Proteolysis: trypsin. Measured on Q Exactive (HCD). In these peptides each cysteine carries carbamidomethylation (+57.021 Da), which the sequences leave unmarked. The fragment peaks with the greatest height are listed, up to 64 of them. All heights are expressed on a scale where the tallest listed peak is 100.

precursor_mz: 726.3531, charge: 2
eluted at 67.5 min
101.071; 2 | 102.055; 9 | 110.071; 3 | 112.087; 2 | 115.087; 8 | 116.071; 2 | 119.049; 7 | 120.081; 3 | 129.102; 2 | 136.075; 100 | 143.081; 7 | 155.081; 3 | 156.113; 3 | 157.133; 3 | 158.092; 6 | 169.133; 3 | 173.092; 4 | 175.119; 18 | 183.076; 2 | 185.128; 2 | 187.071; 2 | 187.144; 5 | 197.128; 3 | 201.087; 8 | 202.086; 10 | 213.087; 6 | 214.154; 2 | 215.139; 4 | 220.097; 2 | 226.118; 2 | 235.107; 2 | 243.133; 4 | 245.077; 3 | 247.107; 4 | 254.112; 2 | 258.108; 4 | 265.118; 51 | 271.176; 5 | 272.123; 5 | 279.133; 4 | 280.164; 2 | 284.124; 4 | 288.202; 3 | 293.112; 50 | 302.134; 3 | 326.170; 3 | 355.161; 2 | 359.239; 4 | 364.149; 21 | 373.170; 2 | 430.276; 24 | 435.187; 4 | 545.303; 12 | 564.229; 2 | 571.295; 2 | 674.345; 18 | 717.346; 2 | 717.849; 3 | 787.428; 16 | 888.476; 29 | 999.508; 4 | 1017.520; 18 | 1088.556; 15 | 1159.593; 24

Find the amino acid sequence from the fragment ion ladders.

Precursor m/z 726.3531, charge 2+, neutral mass 1450.692 Da.

y series from the C-terminal end, starting value H2O + H+ (19.018):
y1 175.119: +156.101 = R
y2 288.202: +113.083 = L/I
y3 359.239: +71.037 = A
y4 430.276: +71.037 = A
y5 545.303: +115.027 = D
y6 674.345: +129.042 = E
y7 787.428: +113.083 = L/I
y8 888.476: +101.048 = T
y9 1017.520: +129.044 = E
y10 1088.556: +71.036 = A
y11 1159.593: +71.037 = A
The gap from the last y ion to the whole peptide (MH+) is 292.11, which corresponds to maybe E + Y; order not shown

b-ion series, N-terminus onward, starting at 1.007 (a proton):
b2 293.112: +292.105 = maybe E + Y; order not shown
b3 364.149: +71.037 = A
b4 435.187: +71.038 = A
b5 564.229: +129.042 = E

From these steps alone: [gap 292.105]AAETLEDAALR. Leu and Ile weigh the same, so both are written L.

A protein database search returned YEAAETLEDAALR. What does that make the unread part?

292.105: YE, 292.106 by calculation
Whole peptide: calculated 1450.694 Da, measured 1450.692.

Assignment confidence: confident
Explained peaks: 102.06 imm(E) | 112.09 imm(R-NH3) | 115.09 AA-CO internal | 136.08 imm(Y) | 143.08 AA internal | 157.13 AL-CO internal | 158.09 y1-NH3 | 173.09 EA-CO internal | 175.12 y1 | 183.08 EA-H2O internal | 185.13 AL internal | 187.07 DA internal | 187.14 TL-CO internal | 197.13 TL-H2O internal | 201.09 EA internal | 215.14 TL internal | 243.13 LE internal | 245.08 ED internal | 254.11 EAA-H2O internal | 258.11 DAA internal | 265.12 a2 | 271.18 y2-NH3 | 272.12 EAA internal | 284.12 AET-H2O internal | 288.20 y2 | 293.11 b2 | 302.13 AET internal | 359.24 y3 | 364.15 b3 | 373.17 AAET internal | 430.28 y4 | 435.19 b4 | 545.30 y5 | 564.23 b5 | 571.30 y11-H2O²⁺ | 674.35 y6 | 717.35 precursor-H2O²⁺ | 717.85 precursor-H2O²⁺ iso1 | 787.43 y7 | 888.48 y8 | 999.51 y9-H2O | 1017.52 y9 | 1088.56 y10 | 1159.59 y11